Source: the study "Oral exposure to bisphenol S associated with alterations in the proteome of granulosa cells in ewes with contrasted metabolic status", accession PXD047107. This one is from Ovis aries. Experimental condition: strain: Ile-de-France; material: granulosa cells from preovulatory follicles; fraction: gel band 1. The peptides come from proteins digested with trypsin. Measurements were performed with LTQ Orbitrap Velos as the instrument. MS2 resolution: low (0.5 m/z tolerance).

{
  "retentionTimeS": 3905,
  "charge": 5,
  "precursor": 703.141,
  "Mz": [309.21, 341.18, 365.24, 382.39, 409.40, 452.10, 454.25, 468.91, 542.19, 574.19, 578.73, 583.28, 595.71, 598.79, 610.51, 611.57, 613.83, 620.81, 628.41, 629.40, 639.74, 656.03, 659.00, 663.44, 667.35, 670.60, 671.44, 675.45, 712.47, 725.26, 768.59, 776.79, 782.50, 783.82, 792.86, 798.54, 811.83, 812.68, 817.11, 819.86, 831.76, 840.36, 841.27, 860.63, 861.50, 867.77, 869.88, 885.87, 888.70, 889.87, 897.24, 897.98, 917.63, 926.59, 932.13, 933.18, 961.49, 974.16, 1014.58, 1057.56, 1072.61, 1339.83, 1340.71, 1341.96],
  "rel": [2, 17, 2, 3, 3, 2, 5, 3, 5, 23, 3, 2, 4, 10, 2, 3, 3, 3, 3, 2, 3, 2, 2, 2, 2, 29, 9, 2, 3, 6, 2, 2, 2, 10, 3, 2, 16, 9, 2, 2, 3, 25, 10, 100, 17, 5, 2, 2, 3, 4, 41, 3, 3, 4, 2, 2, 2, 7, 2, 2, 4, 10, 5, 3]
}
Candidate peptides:
* SHC[Propionamide]IAEVDKDAVPENLPPLTADFAEDKEVC[Carbamidomethyl]K - less likely, 35%
Annotation:
860.63 → y15++
574.19 → y15+++
974.16 → y17++
712.47 → b6+
926.59 → b8+
1339.83 → b12+
670.60 → b12++
783.82 → b14++
840.36 → b15++
897.24 → b16++
961.49 → y8-NH3+
1340.71 → b12+ M+1